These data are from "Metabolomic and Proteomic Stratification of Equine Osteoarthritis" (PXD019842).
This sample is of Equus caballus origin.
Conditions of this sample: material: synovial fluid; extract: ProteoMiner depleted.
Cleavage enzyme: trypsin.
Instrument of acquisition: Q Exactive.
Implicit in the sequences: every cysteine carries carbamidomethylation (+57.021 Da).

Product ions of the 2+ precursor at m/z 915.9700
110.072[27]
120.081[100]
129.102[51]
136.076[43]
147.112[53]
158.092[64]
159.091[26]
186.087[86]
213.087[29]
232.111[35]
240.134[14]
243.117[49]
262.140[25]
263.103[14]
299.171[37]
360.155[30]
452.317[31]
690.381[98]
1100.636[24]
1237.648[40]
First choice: NAIGMDEPLSLPDFLAK
Reliability: 90%
Could also be: none
PTMs: none
Chemical formula: C82H131N19O26S
Mass error: +1.2 ppm
Intensity explained: 67%
Bonds covered: 5 of 16
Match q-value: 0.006
Source protein: Adenosine deaminase (ADA, A0A9L0SKI6)
Taxon: Equus caballus
Neutral mass: 1829.925 Da
Assigned peaks:
| m/z | ion |
|---|---|
| 147.112 | y1 |
| 690.381 | y6 |
| 1100.636 | y10 |
| 186.087 | b2 |
| 299.171 | b3 |
| 129.102 | y1-H2O |
| 158.092 | a2 |
| 213.087 | int PD |
| 263.103 | int DF |
| 360.155 | int PDF |
| 120.081 | imm(F) |